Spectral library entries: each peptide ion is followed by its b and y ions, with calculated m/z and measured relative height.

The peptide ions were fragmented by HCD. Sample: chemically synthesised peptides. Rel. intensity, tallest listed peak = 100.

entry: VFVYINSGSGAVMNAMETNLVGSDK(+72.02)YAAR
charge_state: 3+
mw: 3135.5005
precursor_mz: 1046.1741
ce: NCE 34
data:
  175.119: 33  # y1
  246.156: 8  # y2
  247.144: 42  # b2
  317.193: 17  # y3
  346.213: 28  # b3
  480.257: 9  # y4
  509.276: 15  # b4
  622.360: 7  # b5
  680.373: 33  # y5
  795.400: 10  # y6
  882.432: 15  # y7
  939.453: 100  # y8
  1038.521: 63  # y9
  1095.547: 11  # b11
  1151.605: 17  # y10
  1265.648: 11  # y11
  1366.696: 11  # y12

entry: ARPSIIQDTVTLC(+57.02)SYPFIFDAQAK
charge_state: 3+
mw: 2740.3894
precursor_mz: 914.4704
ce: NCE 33
data:
  147.113: 20  # y1
  218.150: 5  # y2
  228.146: 9  # b2
  346.208: 9  # y3
  417.246: 20  # y4
  491.769: 14  # b9^2+
  518.777: 14  # y9^2+
  525.314: 13  # b5
  532.273: 11  # y5
  591.828: 25  # b11^2+
  638.398: 11  # b6
  679.341: 28  # y6
  766.457: 28  # b7
  792.425: 16  # y7
  881.484: 25  # b8
  939.493: 16  # y8
  982.532: 19  # b9
  1036.546: 100  # y9
  1081.600: 20  # b10
  1105.569: 6  # b19^2+
  1182.648: 10  # b11
  1199.609: 8  # y10
  1286.642: 12  # y11
  1295.732: 8  # b12
  1446.672: 15  # y12
  1705.858: 7  # b15

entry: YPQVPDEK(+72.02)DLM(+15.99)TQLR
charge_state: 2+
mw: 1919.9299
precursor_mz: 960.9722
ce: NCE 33
data:
  175.119: 13  # y1
  261.123: 13  # b2
  288.203: 2  # y2
  389.182: 53  # b3
  416.262: 4  # y3
  488.250: 37  # b4
  517.309: 5  # y4
  664.345: 2  # y5
  717.351: 16  # y11^2+
  766.885: 5  # y12^2+
  777.429: 13  # y6
  879.441: 6  # y14^2+
  892.456: 8  # y7
  1092.572: 7  # y8
  1144.516: 2  # b9
  1221.614: 12  # y9
  1336.641: 7  # y10
  1433.694: 100  # y11
  1532.762: 12  # y12
  1660.821: 4  # y13

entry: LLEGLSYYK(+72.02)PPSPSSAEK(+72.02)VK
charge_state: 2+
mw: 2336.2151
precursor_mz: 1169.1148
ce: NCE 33
data:
  147.113: 2  # y1
  227.175: 4  # b2
  413.239: 6  # b4
  446.297: 4  # y3
  575.340: 4  # y4
  599.819: 3  # y11^2+
  917.494: 19  # y8
  1004.526: 8  # y9
  1101.579: 13  # y10
  1198.631: 100  # y11
  1398.747: 11  # y12

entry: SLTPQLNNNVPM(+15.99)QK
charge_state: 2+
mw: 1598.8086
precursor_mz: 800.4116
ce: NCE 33
data:
  147.113: 10  # y1
  201.123: 33  # b2
  275.171: 7  # y2
  302.171: 9  # b3
  422.207: 7  # y3
  519.260: 100  # y4
  618.328: 7  # y5
  649.830: 23  # y11^2+
  700.354: 3  # y12^2+
  732.371: 7  # y6
  846.414: 7  # y7
  960.457: 10  # y8
  1073.541: 15  # y9
  1201.599: 4  # y10
  1298.652: 15  # y11

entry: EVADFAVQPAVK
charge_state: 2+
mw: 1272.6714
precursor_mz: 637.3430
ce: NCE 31
data:
  147.113: 61  # y1
  229.118: 98  # b2
  246.181: 24  # y2
  300.155: 23  # b3
  317.218: 2  # y3
  356.721: 3  # y7^2+
  414.271: 100  # y4
  415.182: 12  # b4
  542.330: 15  # y5
  562.251: 2  # b5
  633.288: 13  # b6
  641.398: 50  # y6
  712.435: 56  # y7
  859.504: 68  # y8
  860.415: 5  # b8
  974.531: 16  # y9
  1045.568: 41  # y10

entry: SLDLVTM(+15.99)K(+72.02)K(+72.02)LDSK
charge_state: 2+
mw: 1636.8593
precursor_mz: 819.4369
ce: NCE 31
data:
  147.113: 16  # y1
  201.123: 40  # b2
  234.145: 23  # y2
  316.150: 100  # b3
  349.172: 17  # y3
  429.234: 46  # b4
  462.256: 15  # y4
  505.265: 2  # y7^2+
  528.303: 7  # b5
  555.789: 5  # y8^2+
  605.323: 4  # y9^2+
  629.350: 5  # b6
  662.372: 11  # y5
  719.379: 2  # y11^2+
  776.386: 5  # b7
  862.488: 21  # y6
  976.502: 1  # b8
  1009.523: 6  # y7
  1110.571: 51  # y8
  1176.618: 2  # b9
  1209.640: 24  # y9
  1322.724: 4  # y10
  1437.750: 6  # y11

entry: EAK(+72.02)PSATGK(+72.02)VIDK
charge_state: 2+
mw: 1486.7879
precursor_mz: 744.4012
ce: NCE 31
data:
  147.113: 14  # y1
  201.087: 5  # b2
  262.140: 12  # y2
  375.224: 7  # y3
  379.190: 1  # b7^2+
  401.203: 61  # b3
  452.261: 1  # y8^2+
  474.292: 6  # y4
  498.256: 2  # b4
  544.303: 22  # y10^2+
  557.293: 1  # b10^2+
  644.361: 8  # y11^2+
  671.348: 1  # b12^2+
  674.408: 2  # y5
  731.430: 8  # y6
  832.477: 13  # y7
  903.515: 7  # y8
  990.547: 8  # y9
  1087.599: 100  # y10

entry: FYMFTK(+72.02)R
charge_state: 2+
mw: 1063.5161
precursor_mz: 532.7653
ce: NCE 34
data:
  175.119: 20  # y1
  311.139: 18  # b2
  375.235: 4  # y2
  442.180: 2  # b3
  476.283: 19  # y3
  623.351: 52  # y4
  754.392: 100  # y5
  917.455: 23  # y6

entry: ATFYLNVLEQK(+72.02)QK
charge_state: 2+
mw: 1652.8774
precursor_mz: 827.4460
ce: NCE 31
data:
  147.113: 25  # y1
  173.092: 37  # b2
  275.171: 19  # y2
  320.160: 31  # b3
  475.287: 44  # y3
  483.224: 26  # b4
  596.308: 15  # b5
  603.346: 36  # y4
  732.389: 65  # y5
  754.393: 1  # b12^2+
  809.419: 3  # b7
  845.473: 99  # y6
  944.541: 40  # y7
  1051.546: 4  # b9
  1058.584: 100  # y8
  1171.668: 56  # y9
  1179.604: 2  # b10
  1334.731: 28  # y10
  1481.800: 11  # y11
  1507.779: 1  # b12

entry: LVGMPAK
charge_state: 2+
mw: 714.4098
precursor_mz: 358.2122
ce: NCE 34
data:
  147.113: 28  # y1
  213.160: 5  # b2
  218.150: 23  # y2
  270.181: 3  # b3
  315.203: 100  # y3
  446.243: 4  # y4
  503.265: 18  # y5
  602.333: 9  # y6

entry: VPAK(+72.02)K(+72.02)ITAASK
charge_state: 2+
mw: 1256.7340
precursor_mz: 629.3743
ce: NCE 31
data:
  147.113: 23  # y1
  197.128: 10  # b2
  234.145: 15  # y2
  239.137: 1  # y5^2+
  268.166: 2  # b3
  305.182: 6  # y3
  376.219: 5  # y4
  441.768: 1  # b7^2+
  468.282: 5  # b4
  477.267: 8  # y5
  495.795: 7  # y8^2+
  512.805: 1  # b9^2+
  531.314: 7  # y9^2+
  579.840: 100  # y10^2+
  590.351: 8  # y6
  668.398: 4  # b5
  781.482: 4  # b6
  790.467: 11  # y7
  882.529: 1  # b7
  953.567: 2  # b8
  990.583: 9  # y8
  1024.604: 1  # b9
  1061.620: 13  # y9
  1158.673: 4  # y10